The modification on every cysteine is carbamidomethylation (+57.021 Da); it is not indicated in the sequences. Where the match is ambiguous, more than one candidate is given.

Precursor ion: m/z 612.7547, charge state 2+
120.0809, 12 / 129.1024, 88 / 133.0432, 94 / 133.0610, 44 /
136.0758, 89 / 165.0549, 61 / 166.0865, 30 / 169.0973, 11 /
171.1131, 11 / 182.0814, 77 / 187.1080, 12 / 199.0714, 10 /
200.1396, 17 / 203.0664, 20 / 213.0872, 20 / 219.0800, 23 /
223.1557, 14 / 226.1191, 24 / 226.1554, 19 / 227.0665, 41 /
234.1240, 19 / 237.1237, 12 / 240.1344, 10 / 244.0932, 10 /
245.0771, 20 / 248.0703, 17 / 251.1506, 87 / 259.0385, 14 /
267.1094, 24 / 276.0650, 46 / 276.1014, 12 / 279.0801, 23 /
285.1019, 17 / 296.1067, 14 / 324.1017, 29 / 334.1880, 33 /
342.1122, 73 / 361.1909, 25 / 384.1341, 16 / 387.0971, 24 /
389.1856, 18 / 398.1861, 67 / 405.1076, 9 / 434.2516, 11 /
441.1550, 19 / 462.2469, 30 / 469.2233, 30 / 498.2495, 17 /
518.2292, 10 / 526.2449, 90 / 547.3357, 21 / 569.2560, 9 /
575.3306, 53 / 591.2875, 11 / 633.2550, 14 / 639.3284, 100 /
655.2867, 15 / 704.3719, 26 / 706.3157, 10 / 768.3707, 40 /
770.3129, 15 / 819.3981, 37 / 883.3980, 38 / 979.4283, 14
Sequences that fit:
#1 LHM(+15.99)AGIEDCY - 0.99
Elemental formula: C51H77N13O18S2
Monoisotopic mass: 1223.4951 Da
Mass error: -0.2 ppm
Explained intensity: 57%
Source protein: Small ribosomal subunit protein uS5 (rps-2, P51403)
Species: Caenorhabditis elegans
Measured neutral mass: 1223.495 Da
Order not fixed by the main ion series: L1-H2
Fragment assignments: 182.0814 y1, 342.1122 y2, 251.1506 b2, 398.1861 b3, 469.2233 b4, 526.2449 b5, 639.3284 b6, 768.3707 b7, 883.3980 b8, 324.1017 y2-18, 334.1880 b3-64, 462.2469 b5-64, 575.3306 b6-64, 704.3719 b7-64, 819.3981 b8-64, 979.4283 b9-64, 223.1557 a2, 498.2495 a5, 276.1014 M(+15.99)AG internal, 387.0971 EDC-18 internal, 389.1856 M(+15.99)AGI internal, 405.1076 EDC internal, 133.0432 Imm-C(cam), 136.0758 Imm-Y

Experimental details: The sample comes from Caenorhabditis elegans. The sample: strain: syp-4::ha(ie29); gfp::cosa-1(meIs8); genotype: HA-tagged SYP-4, GFP-tagged COSA-1; material: meiotic nuclei from germline; time: young adult (48 hours after L1); medium: peptone-enriched nematode growth medium with E. coli OP50; treatment: bait: anti-HA antibody (SYP-4::HA); extract: anti-HA immunoprecipitation, in-gel digestion. The proteins were cleaved with chymotrypsin.